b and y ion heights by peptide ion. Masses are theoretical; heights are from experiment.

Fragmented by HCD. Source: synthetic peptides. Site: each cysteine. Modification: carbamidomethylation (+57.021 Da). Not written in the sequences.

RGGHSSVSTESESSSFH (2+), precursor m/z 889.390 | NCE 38
m/z 156.08 | y 1.000 | label y_1
m/z 271.15 | y 0.012 | label b_3
m/z 303.15 | y 0.196 | label y_2
m/z 384.69 | y 0.027 | label b_8++
m/z 390.18 | y 0.072 | label y_3
m/z 408.21 | y 0.042 | label b_4
m/z 435.21 | y 0.012 | label b_9++
m/z 477.21 | y 0.041 | label y_4
m/z 495.24 | y 0.021 | label b_5
m/z 499.74 | y 0.070 | label b_10++
m/z 543.25 | y 0.055 | label b_11++
m/z 564.24 | y 0.053 | label y_5
m/z 582.27 | y 0.046 | label b_6
m/z 598.76 | y 0.049 | label y_11++
m/z 607.77 | y 0.040 | label b_12++
m/z 651.29 | y 0.027 | label b_13++
m/z 681.34 | y 0.093 | label b_7
m/z 685.79 | y 0.018 | label y_13++
m/z 693.28 | y 0.007 | label y_6
m/z 768.37 | y 0.039 | label b_8
m/z 780.32 | y 0.016 | label y_7
m/z 869.42 | y 0.034 | label b_9
m/z 998.47 | y 0.102 | label b_10
m/z 1085.50 | y 0.030 | label b_11
m/z 1097.44 | y 0.012 | label y_10
m/z 1214.54 | y 0.053 | label b_12
m/z 1283.54 | y 0.018 | label y_12
m/z 1301.57 | y 0.013 | label b_13
m/z 1370.57 | y 0.021 | label y_13
m/z 1388.60 | y 0.013 | label b_14
m/z 1475.64 | y 0.028 | label b_15
m/z 1622.70 | y 0.018 | label b_16

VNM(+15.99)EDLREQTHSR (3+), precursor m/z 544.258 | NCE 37
m/z 175.12 | y 0.187 | label y_1
m/z 200.11 | y 0.038 | label y_3++
m/z 214.12 | y 0.118 | label b_2
m/z 262.15 | y 0.101 | label y_2
m/z 399.21 | y 0.078 | label y_3
m/z 457.23 | y 0.065 | label y_7++
m/z 500.26 | y 0.084 | label y_4
m/z 513.78 | y 1.000 | label y_8++
m/z 571.29 | y 0.315 | label y_9++
m/z 628.32 | y 0.061 | label y_5
m/z 635.81 | y 0.334 | label y_10++
m/z 709.33 | y 0.178 | label y_11++
m/z 757.36 | y 0.104 | label y_6
m/z 766.35 | y 0.174 | label y_12++

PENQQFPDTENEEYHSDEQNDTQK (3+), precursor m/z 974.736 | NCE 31
m/z 147.11 | y 0.113 | label y_1
m/z 227.10 | y 0.272 | label b_2
m/z 341.15 | y 0.357 | label b_3
m/z 376.22 | y 0.209 | label y_3
m/z 469.20 | y 0.236 | label b_4
m/z 491.25 | y 0.100 | label y_4
m/z 597.26 | y 0.389 | label b_5
m/z 601.26 | y 0.159 | label y_10++
m/z 605.29 | y 0.146 | label y_5
m/z 744.33 | y 0.293 | label b_6
m/z 862.39 | y 0.136 | label y_7
m/z 1064.45 | y 0.310 | label y_9
m/z 1089.94 | y 1.000 | label y_18++
m/z 1163.47 | y 0.323 | label y_19++
m/z 1201.51 | y 0.255 | label y_10
m/z 1364.57 | y 0.176 | label y_11

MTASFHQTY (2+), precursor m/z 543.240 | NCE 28
m/z 182.08 | y 0.223 | label y_1
m/z 233.10 | y 0.588 | label b_2
m/z 283.13 | y 0.115 | label y_2
m/z 304.13 | y 0.030 | label b_3
m/z 391.16 | y 0.023 | label b_4
m/z 391.68 | y 0.005 | label y_6++
m/z 402.18 | y 0.032 | label b_7++
m/z 411.19 | y 0.063 | label y_3
m/z 427.20 | y 0.028 | label y_7++
m/z 452.70 | y 0.039 | label b_8++
m/z 477.72 | y 0.039 | label y_8++
m/z 548.25 | y 0.254 | label y_4
m/z 675.29 | y 0.045 | label b_6
m/z 695.31 | y 0.126 | label y_5
m/z 782.35 | y 0.375 | label y_6
m/z 803.35 | y 0.067 | label b_7
m/z 853.38 | y 1.000 | label y_7
m/z 904.40 | y 0.078 | label b_8
m/z 954.43 | y 0.657 | label y_8

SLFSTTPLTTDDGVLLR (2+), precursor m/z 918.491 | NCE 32
m/z 175.12 | y 0.069 | label y_1
m/z 201.12 | y 0.189 | label b_2
m/z 288.20 | y 0.031 | label y_2
m/z 348.19 | y 0.132 | label b_3
m/z 401.29 | y 0.046 | label y_3
m/z 435.22 | y 0.044 | label b_4
m/z 500.36 | y 0.008 | label y_4
m/z 536.27 | y 0.006 | label b_5
m/z 557.38 | y 0.388 | label y_5
m/z 600.34 | y 0.116 | label y_11++
m/z 637.32 | y 0.012 | label b_6
m/z 650.86 | y 0.042 | label y_12++
m/z 672.40 | y 0.180 | label y_6
m/z 787.43 | y 0.056 | label y_7
m/z 888.48 | y 0.115 | label y_8
m/z 989.53 | y 0.167 | label y_9
m/z 1102.61 | y 0.046 | label y_10
m/z 1199.66 | y 1.000 | label y_11
m/z 1300.71 | y 0.134 | label y_12
m/z 1401.76 | y 0.069 | label y_13
m/z 1488.79 | y 0.081 | label y_14
m/z 1635.86 | y 0.016 | label y_15

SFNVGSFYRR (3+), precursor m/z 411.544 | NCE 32
m/z 166.11 | y 0.002 | label y_2++
m/z 175.12 | y 0.217 | label y_1
m/z 235.11 | y 0.112 | label b_2
m/z 247.65 | y 0.009 | label y_3++
m/z 321.18 | y 0.020 | label y_4++
m/z 331.22 | y 0.009 | label y_2
m/z 349.15 | y 0.022 | label b_3
m/z 364.70 | y 0.037 | label y_5++
m/z 393.21 | y 0.318 | label y_6++
m/z 442.74 | y 0.339 | label y_7++
m/z 494.28 | y 0.019 | label y_3
m/z 499.76 | y 1.000 | label y_8++
m/z 505.24 | y 0.075 | label b_5
m/z 573.30 | y 0.099 | label y_9++
m/z 641.35 | y 0.015 | label y_4
m/z 728.38 | y 0.030 | label y_5
m/z 785.41 | y 0.083 | label y_6
m/z 884.47 | y 0.005 | label y_7

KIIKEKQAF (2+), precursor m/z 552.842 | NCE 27
m/z 166.09 | y 0.117 | label y_1
m/z 237.12 | y 0.165 | label y_2
m/z 242.19 | y 0.211 | label b_2
m/z 355.27 | y 0.119 | label b_3
m/z 365.18 | y 0.069 | label y_3
m/z 370.76 | y 0.018 | label b_6++
m/z 432.25 | y 0.077 | label y_7++
m/z 434.78 | y 0.278 | label b_7++
m/z 470.30 | y 1.000 | label b_8++
m/z 483.37 | y 0.069 | label b_4
m/z 488.79 | y 0.179 | label y_8++
m/z 493.28 | y 0.100 | label y_4
m/z 612.41 | y 0.098 | label b_5
m/z 622.32 | y 0.177 | label y_5
m/z 740.50 | y 0.152 | label b_6
m/z 750.41 | y 0.326 | label y_6
m/z 863.50 | y 0.808 | label y_7
m/z 868.56 | y 0.125 | label b_7
m/z 939.60 | y 0.022 | label b_8
m/z 976.58 | y 0.332 | label y_8

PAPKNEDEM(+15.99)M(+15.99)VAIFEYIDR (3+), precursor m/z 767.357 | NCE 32
m/z 169.10 | y 0.357 | label b_2
m/z 175.12 | y 0.329 | label y_1
m/z 290.15 | y 0.041 | label y_2
m/z 403.23 | y 0.092 | label y_3
m/z 508.29 | y 0.029 | label b_5
m/z 514.72 | y 0.298 | label b_9++
m/z 566.29 | y 0.249 | label y_4
m/z 588.24 | y 0.310 | label b_10++
m/z 637.33 | y 0.090 | label b_6
m/z 637.77 | y 0.101 | label b_11++
m/z 673.29 | y 0.116 | label b_12++
m/z 695.34 | y 0.366 | label y_5
m/z 752.36 | y 0.083 | label b_7
m/z 842.40 | y 1.000 | label y_6
m/z 881.40 | y 0.097 | label b_8
m/z 955.49 | y 0.736 | label y_7
m/z 1026.53 | y 0.863 | label y_8
m/z 1066.49 | y 0.112 | label y_17++
m/z 1125.59 | y 0.198 | label y_9

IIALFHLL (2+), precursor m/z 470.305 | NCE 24
m/z 132.10 | y 0.059 | label y_1
m/z 227.18 | y 0.334 | label b_2
m/z 245.19 | y 0.034 | label y_2
m/z 298.21 | y 0.076 | label b_3
m/z 348.22 | y 0.006 | label b_6++
m/z 357.22 | y 0.009 | label y_6++
m/z 382.24 | y 0.061 | label y_3
m/z 404.76 | y 0.007 | label b_7++
m/z 411.30 | y 0.010 | label b_4
m/z 413.76 | y 0.021 | label y_7++
m/z 529.31 | y 0.089 | label y_4
m/z 642.40 | y 0.102 | label y_5
m/z 695.42 | y 0.040 | label b_6
m/z 713.43 | y 1.000 | label y_6
m/z 808.51 | y 0.015 | label b_7
m/z 826.52 | y 0.138 | label y_7

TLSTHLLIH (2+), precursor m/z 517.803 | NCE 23
m/z 156.08 | y 0.703 | label y_1
m/z 215.14 | y 0.429 | label b_2
m/z 269.16 | y 0.115 | label y_2
m/z 302.17 | y 0.067 | label b_3
m/z 316.70 | y 0.042 | label y_5++
m/z 367.22 | y 0.044 | label y_6++
m/z 382.24 | y 0.087 | label y_3
m/z 403.22 | y 0.014 | label b_4
m/z 410.74 | y 0.803 | label y_7++
m/z 467.28 | y 0.170 | label y_8++
m/z 495.33 | y 0.126 | label y_4
m/z 540.28 | y 0.073 | label b_5
m/z 632.39 | y 0.185 | label y_5
m/z 653.36 | y 0.104 | label b_6
m/z 733.44 | y 0.161 | label y_6
m/z 766.45 | y 0.199 | label b_7
m/z 820.47 | y 1.000 | label y_7
m/z 879.53 | y 0.469 | label b_8

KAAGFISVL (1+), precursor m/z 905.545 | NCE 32
m/z 200.14 | y 0.039 | label b_2
m/z 231.17 | y 0.027 | label y_2
m/z 271.18 | y 0.153 | label b_3
m/z 328.20 | y 0.132 | label b_4
m/z 475.27 | y 0.803 | label b_5
m/z 588.35 | y 1.000 | label b_6
m/z 675.38 | y 0.499 | label b_7
m/z 774.45 | y 0.648 | label b_8
m/z 777.45 | y 0.014 | label y_8